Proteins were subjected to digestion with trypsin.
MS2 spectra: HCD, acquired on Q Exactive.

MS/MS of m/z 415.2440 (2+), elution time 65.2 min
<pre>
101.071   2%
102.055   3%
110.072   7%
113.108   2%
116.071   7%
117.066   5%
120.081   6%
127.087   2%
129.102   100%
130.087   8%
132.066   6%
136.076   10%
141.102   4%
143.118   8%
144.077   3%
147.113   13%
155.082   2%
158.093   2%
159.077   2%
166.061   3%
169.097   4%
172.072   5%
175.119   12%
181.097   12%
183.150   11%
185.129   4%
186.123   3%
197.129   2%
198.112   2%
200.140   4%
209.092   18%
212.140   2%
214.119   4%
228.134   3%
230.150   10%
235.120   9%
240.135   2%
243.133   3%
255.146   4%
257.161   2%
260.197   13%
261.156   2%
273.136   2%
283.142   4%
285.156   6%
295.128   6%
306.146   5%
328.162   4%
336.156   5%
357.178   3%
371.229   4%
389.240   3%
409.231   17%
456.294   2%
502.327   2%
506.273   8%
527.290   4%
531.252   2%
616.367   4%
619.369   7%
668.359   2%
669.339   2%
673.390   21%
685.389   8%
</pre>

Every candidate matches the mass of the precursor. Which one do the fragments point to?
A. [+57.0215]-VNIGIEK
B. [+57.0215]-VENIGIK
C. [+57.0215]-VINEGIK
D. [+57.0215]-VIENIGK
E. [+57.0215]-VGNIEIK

E. How many b and y ions match? 3 for A, 3 for B, 3 for C, 2 for D and 8 for E.

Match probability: 90%
Peaks accounted for:
| m/z | ion |
|---|---|
| 129.102 | a1 |
| 673.390 | y6 |
| 147.113 | y1 |
| 260.197 | y2 |
| 130.087 | y1-NH3 |
| 285.156 | internal GNI |
| 616.367 | y5 |
| 328.162 | b3 |
| 371.229 | y3-H2O |
| 214.119 | b2 |
| 186.123 | a2 |
| 389.240 | y3 |
| 357.178 | internal NIE |
| 102.055 | imm E |
| 502.327 | y4 |